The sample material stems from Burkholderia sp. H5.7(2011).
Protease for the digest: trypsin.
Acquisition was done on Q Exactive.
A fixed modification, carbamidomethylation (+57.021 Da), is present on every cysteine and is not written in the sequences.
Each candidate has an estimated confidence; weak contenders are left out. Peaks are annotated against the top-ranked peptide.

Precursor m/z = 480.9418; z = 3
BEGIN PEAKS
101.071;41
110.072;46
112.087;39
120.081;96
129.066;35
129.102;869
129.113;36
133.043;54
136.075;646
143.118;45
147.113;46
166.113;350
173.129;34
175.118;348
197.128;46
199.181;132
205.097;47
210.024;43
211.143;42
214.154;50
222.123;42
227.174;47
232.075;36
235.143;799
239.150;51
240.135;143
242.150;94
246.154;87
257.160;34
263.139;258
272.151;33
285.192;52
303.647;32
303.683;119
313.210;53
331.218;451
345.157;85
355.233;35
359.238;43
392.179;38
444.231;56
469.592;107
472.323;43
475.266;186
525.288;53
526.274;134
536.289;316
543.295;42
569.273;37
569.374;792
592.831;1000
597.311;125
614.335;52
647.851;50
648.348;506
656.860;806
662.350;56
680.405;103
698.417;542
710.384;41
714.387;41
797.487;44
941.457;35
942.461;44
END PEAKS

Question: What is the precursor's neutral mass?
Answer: A neutral mass of 1439.804 Da follows from (m/z − 1.00728) × 3.

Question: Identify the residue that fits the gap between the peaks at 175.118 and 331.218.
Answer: Gap of 156.100 observed, consistent with residue mass 156.101 for arginine (R).

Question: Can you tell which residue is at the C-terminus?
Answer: R (arginine).

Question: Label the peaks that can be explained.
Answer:
- 175.12: y1+ +R
- 331.22: y2+ +R
- 166.11: y2++
- 543.30: y4+ +PD
- 272.15: y4++
- 614.34: y5+ +A
- 444.23: y7++ +CL
- 536.29: y9++ +IA
- 592.83: y10++ +L
- 656.86: y11++ +Q
- 257.16: b2+ +KQ
- 313.21: y2-H2O+
- 525.29: y4-H2O+
- 526.27: y4-NH3+
- 597.31: y5-NH3+
- 941.46: y8-NH3+
- 647.85: y11-H2O++
- 648.35: y11-NH3++
- 239.15: b2-H2O+
- 240.14: b2-NH3+
- 475.27: precursor-NH3+++
- 199.18: int(LI-CO)
- 214.15: int(QL-CO)
- 227.17: int(LI)
- 232.08: int(AC)
- 242.15: int(QL)
- 345.16: int(IAC)
- 355.23: int(QLI)
- 101.07: imm(Q)
- 112.09: imm(R-NH3)
- 129.11: imm(R)
- 133.04: imm(C(cam))

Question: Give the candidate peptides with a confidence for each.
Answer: {"KQLIACLAPDRR": "99%"}